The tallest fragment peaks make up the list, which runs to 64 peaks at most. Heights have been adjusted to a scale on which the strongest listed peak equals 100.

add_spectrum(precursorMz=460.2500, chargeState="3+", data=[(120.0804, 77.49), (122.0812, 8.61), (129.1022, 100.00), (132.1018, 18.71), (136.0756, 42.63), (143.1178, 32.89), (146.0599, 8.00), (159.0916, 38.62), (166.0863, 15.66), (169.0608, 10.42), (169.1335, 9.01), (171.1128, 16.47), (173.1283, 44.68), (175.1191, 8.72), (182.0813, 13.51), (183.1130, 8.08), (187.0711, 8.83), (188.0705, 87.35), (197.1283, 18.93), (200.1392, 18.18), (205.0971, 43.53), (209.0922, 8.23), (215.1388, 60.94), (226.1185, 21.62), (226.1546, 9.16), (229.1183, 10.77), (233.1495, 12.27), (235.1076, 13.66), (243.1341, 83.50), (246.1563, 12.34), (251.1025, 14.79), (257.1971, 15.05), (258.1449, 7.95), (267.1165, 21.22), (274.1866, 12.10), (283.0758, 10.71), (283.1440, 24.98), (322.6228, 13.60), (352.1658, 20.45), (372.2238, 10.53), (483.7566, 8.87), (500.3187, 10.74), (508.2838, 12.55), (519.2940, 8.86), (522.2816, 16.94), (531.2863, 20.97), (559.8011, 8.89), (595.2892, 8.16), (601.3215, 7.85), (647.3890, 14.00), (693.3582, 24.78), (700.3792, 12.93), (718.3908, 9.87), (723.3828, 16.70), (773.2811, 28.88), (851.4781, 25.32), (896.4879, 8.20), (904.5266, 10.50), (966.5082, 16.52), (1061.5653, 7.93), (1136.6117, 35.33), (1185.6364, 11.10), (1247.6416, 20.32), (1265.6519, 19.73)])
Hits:
* LEGLDKKKDFW: 99%
Mods: none; Monoisotopic mass: 1377.7293 Da; Precursor mass error: -0.8 ppm; Explained intensity: 37%; Bond coverage: 8 of 10; Precursor neutral mass: 1377.728 Da; Order not fixed by the main ion series: G3-L4, K8-D9
Peak annotations:
b2: 243.13
immonium F: 120.08
a2: 215.14
y1: 205.10
immonium W: 159.09
y9: 1136.61
y6: 851.48
y2: 352.17
y10-H2O: 1247.64
y10: 1265.65
y5: 723.38
y7: 966.51
internal DKKK: 500.32
internal DKK: 372.22
y9-H2O(2+): 559.80
y7(2+): 483.76
internal KKDF: 519.29
y4: 595.29

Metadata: The material is from Caenorhabditis elegans. Conditions of this sample: strain: syp-4::ha(ie29); gfp::cosa-1(meIs8); genotype: HA-tagged SYP-4, GFP-tagged COSA-1; material: meiotic nuclei from germline; time: young adult (48 hours after L1); medium: peptone-enriched nematode growth medium with E. coli OP50; treatment: bait: anti-HA antibody (SYP-4::HA); extract: anti-HA immunoprecipitation, in-gel digestion. Cleaved with chymotrypsin.